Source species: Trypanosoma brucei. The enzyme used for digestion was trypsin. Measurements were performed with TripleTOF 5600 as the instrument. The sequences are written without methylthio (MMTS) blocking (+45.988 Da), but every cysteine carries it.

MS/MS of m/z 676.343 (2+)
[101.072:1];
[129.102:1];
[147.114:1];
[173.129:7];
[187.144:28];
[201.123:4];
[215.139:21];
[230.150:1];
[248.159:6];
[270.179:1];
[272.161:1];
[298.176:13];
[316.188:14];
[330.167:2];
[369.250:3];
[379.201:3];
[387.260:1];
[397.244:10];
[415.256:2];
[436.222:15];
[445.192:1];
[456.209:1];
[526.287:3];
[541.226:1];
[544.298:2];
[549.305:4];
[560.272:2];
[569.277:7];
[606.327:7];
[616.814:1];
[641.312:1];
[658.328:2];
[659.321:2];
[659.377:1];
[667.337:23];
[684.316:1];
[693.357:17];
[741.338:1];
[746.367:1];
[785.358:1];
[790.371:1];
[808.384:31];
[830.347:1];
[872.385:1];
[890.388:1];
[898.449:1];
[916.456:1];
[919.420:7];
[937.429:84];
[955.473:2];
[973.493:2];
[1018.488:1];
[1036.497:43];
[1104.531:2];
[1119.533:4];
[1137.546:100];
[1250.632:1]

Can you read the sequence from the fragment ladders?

With a charge of 2+, the precursor at m/z 676.343 amounts to 1350.671 Da as a neutral molecule.

y-ion series, C-terminus onward, starting at 19.018 (water plus a proton):
y1 147.114: +128.096 = K
y2 248.159: +101.045 = T
y3 379.201: +131.042 = M
y4 436.222: +57.021 = G
y5 549.305: +113.083 = L/I
y6 606.327: +57.022 = G
y7 693.357: +87.030 = S
y8 808.384: +115.027 = D
y9 937.429: +129.045 = E
y10 1036.497: +99.068 = V
y11 1137.546: +101.049 = T
y12 1250.632: +113.086 = L/I
Last y ion to MH+: 101.05 = T

In the b series, reading runs from the N-terminus and begins at a proton (1.007):
b2 215.139: +214.132 = a gap that could be L/I + T
b3 316.188: +101.049 = T
b4 415.256: +99.068 = V
b5 544.298: +129.042 = E
b6 659.321: +115.023 = D
b7 746.367: +87.046 = S
b9 916.456: +170.089 = a gap that could be A + V, or G + L/I
b10 973.493: +57.037 = G
b11 1104.531: +131.038 = M
The whole peptide (MH+ - H2O) lies 229.14 above the last b ion, matching a gap that could be K + T

Assigned peptide TLTVEDSGIGMTK, theoretical mass 1350.670 Da. The mass differences alone cannot distinguish L from I.

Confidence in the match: 99%
Matched peaks: y11 = 1137.546, y9 = 937.429, y10 = 1036.497, y8 = 808.384, a2 = 187.144, precursor-H2O^2+ = 667.337, b2 = 215.139, y7 = 693.357, y4 = 436.222, b3 = 316.188, b3-H2O = 298.176, b4-H2O = 397.244, y11^2+ = 569.277, y9-H2O = 919.420, y6 = 606.327, internal-TV-CO = 173.129, y2 = 248.159, internal-TV = 201.123, y11-H2O = 1119.533, y5 = 549.305, y3 = 379.201, b5-H2O = 526.287, b4 = 415.256, b5 = 544.298, y11-H2O^2+ = 560.272, internal-TVE = 330.167, b6 = 659.321, b10-H2O = 955.473, b10 = 973.493, b11 = 1104.531, b9-H2O = 898.449, a4 = 387.260, y1-H2O = 129.102, y10-H2O = 1018.488, b9 = 916.456, internal-TVED = 445.192, b8-H2O = 785.358, y12-H2O^2+ = 616.814, b7 = 746.367, y8-H2O = 790.371, y1 = 147.114, y2-H2O = 230.150, y12 = 1250.632, b6-H2O = 641.312